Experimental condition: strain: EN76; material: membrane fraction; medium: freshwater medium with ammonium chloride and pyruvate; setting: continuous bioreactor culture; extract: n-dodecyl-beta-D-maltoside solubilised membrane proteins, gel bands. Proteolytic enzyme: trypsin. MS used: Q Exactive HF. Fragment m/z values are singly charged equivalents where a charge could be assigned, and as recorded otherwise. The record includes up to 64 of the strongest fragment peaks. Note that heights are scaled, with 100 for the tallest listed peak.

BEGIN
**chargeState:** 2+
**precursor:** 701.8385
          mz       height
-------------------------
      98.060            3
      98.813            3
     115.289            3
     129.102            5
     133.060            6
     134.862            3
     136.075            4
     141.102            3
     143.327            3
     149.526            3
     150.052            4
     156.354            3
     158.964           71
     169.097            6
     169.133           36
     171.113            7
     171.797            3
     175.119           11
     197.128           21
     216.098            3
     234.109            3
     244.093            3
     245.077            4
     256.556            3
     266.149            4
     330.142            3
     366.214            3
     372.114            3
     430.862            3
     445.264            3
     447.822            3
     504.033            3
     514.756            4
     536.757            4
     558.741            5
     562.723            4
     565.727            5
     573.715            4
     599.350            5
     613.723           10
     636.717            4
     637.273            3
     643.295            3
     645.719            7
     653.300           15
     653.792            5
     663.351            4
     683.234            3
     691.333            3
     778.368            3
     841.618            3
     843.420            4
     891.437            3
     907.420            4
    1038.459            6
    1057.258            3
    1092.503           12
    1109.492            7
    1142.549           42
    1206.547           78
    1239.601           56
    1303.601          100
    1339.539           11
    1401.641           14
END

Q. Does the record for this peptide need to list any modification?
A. Yep: oxidation on M9.

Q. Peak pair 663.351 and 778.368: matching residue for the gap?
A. The two peaks differ by 115.017; this matches aspartate (D), residue mass 115.027.

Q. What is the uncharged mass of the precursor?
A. 1401.662 Da. Working: subtract the proton mass 1.00728 from the m/z, then multiply by 2.

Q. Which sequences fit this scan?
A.
1. VPPAMEDLM[+15.9949]IDR [secure, 99%]

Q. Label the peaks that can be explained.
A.
ion	m/z
internal PA-CO	141.102
internal PA	169.097
a_2	169.133
y_1	175.119
b_2	197.128
internal ED	245.077
internal PPA	266.149
y_5-CH4SO	599.350
y_11-H2O(2+)	643.295
y_5	663.351
y_6	778.368
y_7-CH4SO	843.420
y_7	907.420
y_8	1038.459
y_9	1109.492
y_10-CH4SO	1142.549
y_10	1206.547
y_11-CH4SO	1239.601
y_11	1303.601